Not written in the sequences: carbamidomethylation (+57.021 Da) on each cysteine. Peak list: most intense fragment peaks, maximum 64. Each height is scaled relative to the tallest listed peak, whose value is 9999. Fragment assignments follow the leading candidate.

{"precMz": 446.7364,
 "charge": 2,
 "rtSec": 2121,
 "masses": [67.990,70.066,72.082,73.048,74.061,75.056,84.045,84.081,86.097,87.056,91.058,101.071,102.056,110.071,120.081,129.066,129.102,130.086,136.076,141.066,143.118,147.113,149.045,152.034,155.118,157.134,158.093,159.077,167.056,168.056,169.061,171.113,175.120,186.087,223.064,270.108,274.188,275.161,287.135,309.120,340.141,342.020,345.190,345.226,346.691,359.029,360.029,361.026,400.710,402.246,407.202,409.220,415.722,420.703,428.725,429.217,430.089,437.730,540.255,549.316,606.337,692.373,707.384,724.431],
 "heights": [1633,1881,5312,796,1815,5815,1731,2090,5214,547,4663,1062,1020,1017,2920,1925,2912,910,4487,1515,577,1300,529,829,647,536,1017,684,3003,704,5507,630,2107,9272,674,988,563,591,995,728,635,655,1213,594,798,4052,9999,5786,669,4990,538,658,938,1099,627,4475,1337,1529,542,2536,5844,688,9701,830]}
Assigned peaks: 72.082 (Imm-V) | 74.061 (Imm-T) | 84.045 (Imm-Q-NH3) | 101.071 (Imm-Q) | 120.081 (Imm-F) | 158.093 (a2) | 169.061 (b2-NH3) | 175.120 (y1) | 186.087 (b2) | 270.108 (b3-NH3) | 274.188 (y2) | 275.161 (y5^2) | 287.135 (b3) | 345.190 (y7-H2O^2) | 345.226 (y3) | 402.246 (y4) | 409.220 (y8-H2O^2) | 437.730 (p-H2O^2) | 549.316 (y5) | 606.337 (y6) | 707.384 (y7)
Call: GQTGFGAVR [confident]
Modifications: none
Chemical formula: C38H61N13O12
Precursor mass error: +2.2 ppm
Share of listed intensity explained: 43%
Bond coverage: 7 of 8

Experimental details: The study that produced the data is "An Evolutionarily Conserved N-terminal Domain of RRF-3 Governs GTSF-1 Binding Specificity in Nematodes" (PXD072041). The study's record names Caenorhabditis briggsae and Pristionchus pacificus. The sample: material: whole animals (gravid adults); genotype: wild type; treatment: IgG control (rabbit IgG); time: adult; extract: immunoprecipitation. Enzyme: trypsin. The mass spectrometer used was Q Exactive Plus, with HCD as the fragmentation method.